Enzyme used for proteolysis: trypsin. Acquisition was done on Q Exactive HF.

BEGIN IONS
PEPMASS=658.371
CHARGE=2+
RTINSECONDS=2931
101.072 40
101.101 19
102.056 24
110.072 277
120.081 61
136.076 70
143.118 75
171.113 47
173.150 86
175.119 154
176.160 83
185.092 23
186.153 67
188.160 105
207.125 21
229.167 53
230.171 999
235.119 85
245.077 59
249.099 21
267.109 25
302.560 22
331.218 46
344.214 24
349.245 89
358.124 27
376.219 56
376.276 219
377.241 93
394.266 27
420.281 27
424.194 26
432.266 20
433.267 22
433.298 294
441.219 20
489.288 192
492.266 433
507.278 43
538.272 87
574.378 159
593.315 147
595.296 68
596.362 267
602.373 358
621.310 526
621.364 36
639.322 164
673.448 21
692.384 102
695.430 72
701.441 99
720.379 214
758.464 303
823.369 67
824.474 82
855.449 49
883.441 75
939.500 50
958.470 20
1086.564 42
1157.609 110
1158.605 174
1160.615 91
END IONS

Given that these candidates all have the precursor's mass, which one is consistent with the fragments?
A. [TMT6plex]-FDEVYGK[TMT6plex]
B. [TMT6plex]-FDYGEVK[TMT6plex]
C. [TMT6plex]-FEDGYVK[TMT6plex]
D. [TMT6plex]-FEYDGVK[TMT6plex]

[TMT6plex]-FDEVYGK[TMT6plex], option A. Match counts for b and y ions: 11 for A, 5 for B, 5 for C and 3 for D.

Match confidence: near certain, 99%
Annotation: y1 +K[TMT6plex] 376.28 | y2 +G 433.30 | y3 +Y 596.36 | y4 +V 695.43 | y5 +E 824.47 | y6 +D 939.50 | b1 +[TMT6plex]-F 377.24 | b2 +D 492.27 | b3 +E 621.31 | b4 +V 720.38 | b5 +Y 883.44 | a1 349.25 | a3 593.32 | a4 692.38 | a5 855.45 | immonium E 102.06 | immonium F 120.08 | immonium Y 136.08 | tag ion 230.17